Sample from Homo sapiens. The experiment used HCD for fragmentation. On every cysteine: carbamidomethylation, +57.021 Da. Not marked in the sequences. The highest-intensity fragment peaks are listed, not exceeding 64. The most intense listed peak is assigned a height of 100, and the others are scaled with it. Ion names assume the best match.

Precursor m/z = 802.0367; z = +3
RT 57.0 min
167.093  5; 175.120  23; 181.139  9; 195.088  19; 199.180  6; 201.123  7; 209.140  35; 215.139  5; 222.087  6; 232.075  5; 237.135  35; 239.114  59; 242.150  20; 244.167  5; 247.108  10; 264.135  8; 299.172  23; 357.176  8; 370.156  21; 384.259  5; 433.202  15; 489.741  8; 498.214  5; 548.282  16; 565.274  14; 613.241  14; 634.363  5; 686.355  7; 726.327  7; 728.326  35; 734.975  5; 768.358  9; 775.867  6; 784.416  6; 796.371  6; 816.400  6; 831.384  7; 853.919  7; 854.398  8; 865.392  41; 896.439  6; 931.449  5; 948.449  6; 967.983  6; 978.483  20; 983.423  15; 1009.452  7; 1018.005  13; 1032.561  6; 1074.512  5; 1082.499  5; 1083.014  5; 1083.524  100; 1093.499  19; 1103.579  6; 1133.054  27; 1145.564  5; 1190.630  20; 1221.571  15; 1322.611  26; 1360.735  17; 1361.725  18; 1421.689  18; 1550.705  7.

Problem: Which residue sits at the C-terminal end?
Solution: R = arginine.

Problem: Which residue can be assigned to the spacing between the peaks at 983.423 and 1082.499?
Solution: Gap 99.076: valine (V), residue mass 99.068.

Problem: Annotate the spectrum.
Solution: y1 at 175.120 | y4 at 565.274 | y6 at 865.392 | y6(2+) at 433.202 | y7 at 978.483 | y7(2+) at 489.741 | y8 at 1093.499 | y9 at 1221.571 | y10 at 1322.611 | y11 at 1421.689 | y12(2+) at 775.867 | y14(2+) at 896.439 | y18(3+) at 768.358 | b2 at 239.114 | b3 at 370.156 | b4 at 498.214 | b5 at 613.241 | b6 at 726.327 | b8 at 983.423 | b9 at 1082.499 | y13-NH3(2+) at 831.384 | y17-H2O(2+) at 1074.512 | prec-NH3(3+) at 796.371 | int. VT at 201.123 | int. LQ at 242.150 | int. QDL at 357.176

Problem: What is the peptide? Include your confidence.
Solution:
1) THMQDLQEVTQDLHYENFR (prob. 99%)